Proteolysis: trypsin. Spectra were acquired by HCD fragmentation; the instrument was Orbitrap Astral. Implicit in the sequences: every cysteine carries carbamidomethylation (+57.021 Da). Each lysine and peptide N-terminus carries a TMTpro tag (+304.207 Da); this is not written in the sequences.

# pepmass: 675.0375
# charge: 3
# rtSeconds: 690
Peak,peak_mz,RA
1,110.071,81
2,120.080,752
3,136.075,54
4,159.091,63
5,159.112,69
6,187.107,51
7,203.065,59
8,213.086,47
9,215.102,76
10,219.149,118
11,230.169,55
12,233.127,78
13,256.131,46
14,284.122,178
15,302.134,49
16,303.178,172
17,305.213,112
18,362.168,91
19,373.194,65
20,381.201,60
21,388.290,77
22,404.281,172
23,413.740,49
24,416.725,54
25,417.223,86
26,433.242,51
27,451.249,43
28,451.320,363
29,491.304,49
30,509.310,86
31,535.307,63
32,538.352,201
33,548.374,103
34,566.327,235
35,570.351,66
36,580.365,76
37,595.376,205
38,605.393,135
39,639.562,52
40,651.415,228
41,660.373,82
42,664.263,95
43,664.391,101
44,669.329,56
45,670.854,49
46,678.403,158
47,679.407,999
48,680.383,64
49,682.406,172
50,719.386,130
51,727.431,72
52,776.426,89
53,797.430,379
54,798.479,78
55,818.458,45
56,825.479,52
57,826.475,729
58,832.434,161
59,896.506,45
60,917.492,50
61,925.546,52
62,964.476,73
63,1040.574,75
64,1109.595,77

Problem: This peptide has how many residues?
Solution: 14 residues in total.

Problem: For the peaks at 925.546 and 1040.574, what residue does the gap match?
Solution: The two peaks differ by 115.028; this matches aspartate (D), residue mass 115.027.

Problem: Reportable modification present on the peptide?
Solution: No modifications to list.

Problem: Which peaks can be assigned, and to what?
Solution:
451.320  y(1) +K
538.352  y(2) +S
595.376  y(3) +G
682.406  y(4) +S
797.430  y(5) +D
896.506  y(6) +V
509.310  b(2) +GF
566.327  b(3) +G
679.407  b(4) +I
826.475  b(5) +F
925.546  b(6) +V
1040.574  b(7) +D
664.391  y(4)-H2O
1109.595  b(8)-H2O
651.415  a(4)
798.479  a(5)
159.112  int. SV-CO
187.107  int. SV
203.065  int. DS
215.102  int. VD
284.122  int. VDS-H2O
302.134  int. VDS
362.168  int. FVD
120.080  imm. F
305.213  tag ion

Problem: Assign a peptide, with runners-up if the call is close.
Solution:
1. GFGIFVDSVDSGSK (high, 99%)

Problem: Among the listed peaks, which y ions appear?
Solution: y1, y2, y3, y4, y5 and y6.

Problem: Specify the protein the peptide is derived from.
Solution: Rap guanine nucleotide exchange factor 2 (RAPGEF2, Q9Y4G8), residues 408 to 421.

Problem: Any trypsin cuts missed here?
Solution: No missed cleavages.